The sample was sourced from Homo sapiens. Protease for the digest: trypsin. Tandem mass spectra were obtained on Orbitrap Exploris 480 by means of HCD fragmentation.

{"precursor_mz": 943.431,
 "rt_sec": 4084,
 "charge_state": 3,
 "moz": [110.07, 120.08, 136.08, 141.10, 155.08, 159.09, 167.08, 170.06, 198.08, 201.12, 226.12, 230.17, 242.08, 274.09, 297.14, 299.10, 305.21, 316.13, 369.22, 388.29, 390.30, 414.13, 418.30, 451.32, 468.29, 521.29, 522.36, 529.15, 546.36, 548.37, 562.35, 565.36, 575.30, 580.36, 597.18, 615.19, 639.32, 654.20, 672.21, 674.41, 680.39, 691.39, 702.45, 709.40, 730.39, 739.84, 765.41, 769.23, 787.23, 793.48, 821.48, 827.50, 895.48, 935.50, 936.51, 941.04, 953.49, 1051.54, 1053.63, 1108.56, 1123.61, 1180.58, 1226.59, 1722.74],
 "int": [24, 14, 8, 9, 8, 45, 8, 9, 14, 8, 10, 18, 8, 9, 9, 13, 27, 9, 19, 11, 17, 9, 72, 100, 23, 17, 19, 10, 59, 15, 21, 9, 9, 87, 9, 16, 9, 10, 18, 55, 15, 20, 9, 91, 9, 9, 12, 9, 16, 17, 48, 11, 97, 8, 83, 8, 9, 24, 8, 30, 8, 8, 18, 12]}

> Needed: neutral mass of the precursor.
Evaluating 3 × (m/z − 1.00728) gives 2827.271 Da.

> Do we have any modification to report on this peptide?
Yes - a TMTpro tag on the N-terminus, phosphorylation on S9 and a TMTpro tag on K18.

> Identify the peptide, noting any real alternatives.
[TMTpro]-IQQFDDGGS[Phospho]DEEDIWEEK[TMTpro] 99%

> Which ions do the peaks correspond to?
m/z 120.08: immonium F
m/z 159.09: immonium W
m/z 305.21: cleaved tag
m/z 316.13: internal WE
m/z 390.30: a1
m/z 418.30: b1
m/z 451.32: y1
m/z 546.36: b2
m/z 562.35: y2-H2O
m/z 580.36: y2
m/z 674.41: b3
m/z 691.39: y3-H2O
m/z 709.40: y3
m/z 793.48: a4
m/z 821.48: b4
m/z 895.48: y4
m/z 936.51: b5
m/z 1051.54: b6
m/z 1108.56: b7
m/z 1722.74: b13-H3PO4

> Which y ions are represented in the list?
y1, y2, y3 and y4.

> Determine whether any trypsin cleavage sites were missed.
Zero missed sites.

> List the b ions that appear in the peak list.
b1, b2, b3, b4, b5, b6 and b7.